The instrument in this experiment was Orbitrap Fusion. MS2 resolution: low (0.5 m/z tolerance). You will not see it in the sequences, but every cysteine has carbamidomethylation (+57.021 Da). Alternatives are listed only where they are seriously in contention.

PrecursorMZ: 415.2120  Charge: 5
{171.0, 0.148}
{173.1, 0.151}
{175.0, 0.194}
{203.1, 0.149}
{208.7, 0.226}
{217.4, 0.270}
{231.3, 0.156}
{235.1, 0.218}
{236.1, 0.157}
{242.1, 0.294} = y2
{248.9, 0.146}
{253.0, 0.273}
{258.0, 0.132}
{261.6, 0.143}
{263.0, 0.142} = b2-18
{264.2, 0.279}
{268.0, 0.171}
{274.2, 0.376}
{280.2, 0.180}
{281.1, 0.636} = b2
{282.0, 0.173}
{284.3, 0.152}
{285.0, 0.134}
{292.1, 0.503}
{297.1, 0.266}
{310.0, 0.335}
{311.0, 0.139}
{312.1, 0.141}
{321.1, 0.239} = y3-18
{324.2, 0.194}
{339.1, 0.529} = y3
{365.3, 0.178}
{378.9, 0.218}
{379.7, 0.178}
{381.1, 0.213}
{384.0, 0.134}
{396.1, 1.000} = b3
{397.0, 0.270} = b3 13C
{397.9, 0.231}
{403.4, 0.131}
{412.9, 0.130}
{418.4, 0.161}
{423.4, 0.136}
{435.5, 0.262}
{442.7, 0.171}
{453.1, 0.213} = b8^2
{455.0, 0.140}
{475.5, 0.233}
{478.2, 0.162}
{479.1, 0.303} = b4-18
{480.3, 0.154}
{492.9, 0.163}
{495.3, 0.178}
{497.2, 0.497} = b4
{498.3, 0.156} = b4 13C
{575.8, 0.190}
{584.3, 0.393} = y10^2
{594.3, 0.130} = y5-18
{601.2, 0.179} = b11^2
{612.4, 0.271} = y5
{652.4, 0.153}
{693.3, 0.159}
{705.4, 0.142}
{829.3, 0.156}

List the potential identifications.
* R[Label:13C(6)15N(4)]NDTVGDHPAQMQHK[Label:13C(6)15N(2)]PSK[Label:13C(6)15N(2)] [secure]

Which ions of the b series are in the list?
b2, b3, b4, b8 and b11.

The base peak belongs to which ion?
Peak at m/z 396.1, assigned b3: the first 3 residues (RND), charge 1+.

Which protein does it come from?
Consortin (CNST, Q6PJW8), residues 626 to 643.